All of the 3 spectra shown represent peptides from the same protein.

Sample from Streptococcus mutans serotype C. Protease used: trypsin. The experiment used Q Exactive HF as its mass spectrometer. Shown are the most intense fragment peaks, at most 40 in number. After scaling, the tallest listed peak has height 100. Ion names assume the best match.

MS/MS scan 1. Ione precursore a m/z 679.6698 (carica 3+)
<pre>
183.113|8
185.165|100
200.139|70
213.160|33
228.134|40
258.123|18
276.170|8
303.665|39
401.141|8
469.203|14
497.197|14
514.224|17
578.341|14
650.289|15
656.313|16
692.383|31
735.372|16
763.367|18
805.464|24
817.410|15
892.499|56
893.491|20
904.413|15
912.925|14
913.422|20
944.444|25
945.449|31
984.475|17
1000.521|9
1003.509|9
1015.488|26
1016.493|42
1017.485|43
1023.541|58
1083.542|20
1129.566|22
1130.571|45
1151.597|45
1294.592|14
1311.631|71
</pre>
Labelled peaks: y4 at 578.341, y5 +N at 692.383, y6 +L at 805.464, y7 +S at 892.499, y8 +M at 1023.541, y9 +Q at 1151.597, y10 +C(cam) at 1311.631, y10^2 at 656.313, y15^2 at 912.925, b2 +IV at 213.160, y10-NH3 at 1294.592, y15-NH3^2 at 904.413, a2 at 185.165, int NL-CO at 200.139, int NL at 228.134, int DGNN at 401.141, y15^2+i at 913.422
Shortlist:
- IVDGNNLC(cam)QMSLNQFRK | very strong

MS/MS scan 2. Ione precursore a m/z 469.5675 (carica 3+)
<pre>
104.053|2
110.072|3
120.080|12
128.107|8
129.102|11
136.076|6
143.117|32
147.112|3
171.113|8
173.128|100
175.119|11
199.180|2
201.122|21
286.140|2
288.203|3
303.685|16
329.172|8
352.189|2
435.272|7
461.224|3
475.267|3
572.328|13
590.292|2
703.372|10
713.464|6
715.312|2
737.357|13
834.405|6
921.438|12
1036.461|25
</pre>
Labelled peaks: y1 +R at 175.119, y2 +I at 288.203, y3 +F at 435.272, y4 +H at 572.328, y5 +M at 703.372, y5^2 at 352.189, y6 +M at 834.405, y7 +S at 921.438, y7^2 at 461.224, y8 +D at 1036.461, b2 +SI at 201.122, a2 at 173.128, int AV-CO at 143.117, int AV at 171.113, int AVD at 286.140, immonium M at 104.053, immonium H at 110.072, immonium F at 120.080
Shortlist:
- SIAVDSMMHFIR | very strong

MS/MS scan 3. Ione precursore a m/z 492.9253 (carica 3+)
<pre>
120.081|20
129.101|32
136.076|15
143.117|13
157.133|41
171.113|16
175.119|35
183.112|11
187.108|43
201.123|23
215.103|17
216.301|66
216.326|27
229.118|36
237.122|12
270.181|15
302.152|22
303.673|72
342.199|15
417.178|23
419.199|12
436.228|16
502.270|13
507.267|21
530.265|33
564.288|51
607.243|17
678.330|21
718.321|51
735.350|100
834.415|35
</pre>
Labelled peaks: y1 +R at 175.119, y3 +NF at 436.228, y4 +A at 507.267, y5 +G at 564.288, y6 +N at 678.330, y7 +G at 735.350, y8 +V at 834.415, b2 +LD at 229.118, b3 +I at 342.199, b5 +MG at 530.265, y3-NH3 at 419.199, y7-NH3 at 718.321, a2 at 201.123, a5 at 502.270, int GI-CO at 143.117, int GI at 171.113, int GIV at 270.181, int IMG at 302.152, int DIMG at 417.178, immonium F at 120.081
Shortlist:
- LDIMGIVGNGANFR | very strong

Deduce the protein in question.
Trk system potassium uptake protein TrkA (trkA, A0AAX1K2F9).

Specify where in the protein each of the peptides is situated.
LDIMGIVGNGANFR (43-56), IVDGNNLCQMSLNQFRK (157-173), SIAVDSMMHFIR (348-359).

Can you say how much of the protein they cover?
10% of the sequence (43 out of 451 residues).